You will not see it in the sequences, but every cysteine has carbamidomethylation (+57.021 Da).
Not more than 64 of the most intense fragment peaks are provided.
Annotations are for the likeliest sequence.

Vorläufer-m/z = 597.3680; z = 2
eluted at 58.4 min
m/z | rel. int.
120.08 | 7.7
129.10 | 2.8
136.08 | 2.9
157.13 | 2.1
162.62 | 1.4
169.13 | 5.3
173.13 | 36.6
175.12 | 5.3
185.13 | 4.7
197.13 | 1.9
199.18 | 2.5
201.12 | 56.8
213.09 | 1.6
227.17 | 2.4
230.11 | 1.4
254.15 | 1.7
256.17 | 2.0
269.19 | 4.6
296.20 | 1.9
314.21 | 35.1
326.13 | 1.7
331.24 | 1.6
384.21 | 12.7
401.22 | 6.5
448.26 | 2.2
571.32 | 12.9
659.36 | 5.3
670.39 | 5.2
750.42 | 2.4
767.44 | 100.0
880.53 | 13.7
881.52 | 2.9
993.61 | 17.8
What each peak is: {"169.13": "int PV-CO", "173.13": "a2", "175.12": "y1", "197.13": "int PV", "199.18": "int LL-CO", "201.12": "b2", "227.17": "int LL", "254.15": "int PVG", "296.20": "b3-H2O", "314.21": "b3", "401.22": "y3", "571.32": "y5", "670.39": "y6", "750.42": "y7-NH3", "767.44": "y7", "880.53": "y8", "993.61": "y9"}
Possible sequences:
* TVLLPVGLPER (0.99)
Bonds covered: 7 of 10 | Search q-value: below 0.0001 | Taxon: Brucella abortus | Stretches of unproven order: T1-V2, G7-L8, P9-E10

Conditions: Source species: Brucella abortus. Sample conditions: strain: 104-M; material: cells. Digestion enzyme: trypsin. Acquisition was done on Q Exactive.